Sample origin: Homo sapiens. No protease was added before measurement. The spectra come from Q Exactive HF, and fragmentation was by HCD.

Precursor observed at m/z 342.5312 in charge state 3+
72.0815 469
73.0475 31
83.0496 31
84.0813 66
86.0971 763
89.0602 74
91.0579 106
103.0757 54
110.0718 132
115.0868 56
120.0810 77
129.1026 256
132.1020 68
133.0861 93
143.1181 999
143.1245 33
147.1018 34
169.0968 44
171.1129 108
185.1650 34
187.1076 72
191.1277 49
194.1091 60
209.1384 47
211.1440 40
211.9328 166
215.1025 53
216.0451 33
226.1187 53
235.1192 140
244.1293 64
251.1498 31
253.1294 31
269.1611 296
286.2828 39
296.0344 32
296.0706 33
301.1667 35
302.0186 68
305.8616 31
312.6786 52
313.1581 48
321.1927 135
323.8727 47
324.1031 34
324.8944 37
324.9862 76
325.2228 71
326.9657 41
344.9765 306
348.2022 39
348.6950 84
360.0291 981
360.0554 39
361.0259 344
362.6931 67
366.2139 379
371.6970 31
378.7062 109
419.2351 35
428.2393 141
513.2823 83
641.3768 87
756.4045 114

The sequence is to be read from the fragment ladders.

At charge 3+, a precursor m/z of 342.5312 gives a neutral mass of 1024.572 Da.

y series, C-terminal end first, starting from the mass of water plus a proton (19.018):
y1 132.1020: +113.0842 = L/I
y2 269.1611: +137.0591 = H
y3 366.2139: +97.0528 = P
y4 513.2823: +147.0684 = F
y5 641.3768: +128.0945 = K
y6 756.4045: +115.0277 = D
From the last y ion up to MH+: 269.17 = a gap that fits L/I + R (order open)

That gives {269.17}DKFPHL; these steps do not settle the rest. Any L could be I.

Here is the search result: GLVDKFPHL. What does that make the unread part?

269.17 Da is GLV, whose residues add up to 269.174.
Whole peptide: calculated 1024.571 Da, measured 1024.572.

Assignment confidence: very high
Fragment assignments: 132.1020 is y1; 269.1611 is y2; 366.2139 is y3; 513.2823 is y4; 641.3768 is y5; 321.1927 is y5²⁺; 756.4045 is y6; 378.7062 is y6²⁺; 428.2393 is y7²⁺; 171.1129 is b2; 251.1498 is y2-H2O; 348.2022 is y3-H2O; 312.6786 is y5-NH3²⁺; 419.2351 is y7-H2O²⁺; 143.1181 is a2; 187.1076 is int(VD-CO); 215.1025 is int(VD); 235.1192 is int(PH); 244.1293 is int(DK); 72.0815 is immonium V; 84.0813 is immonium K-NH3; 86.0971 is immonium L/I; 110.0718 is immonium H; 120.0810 is immonium F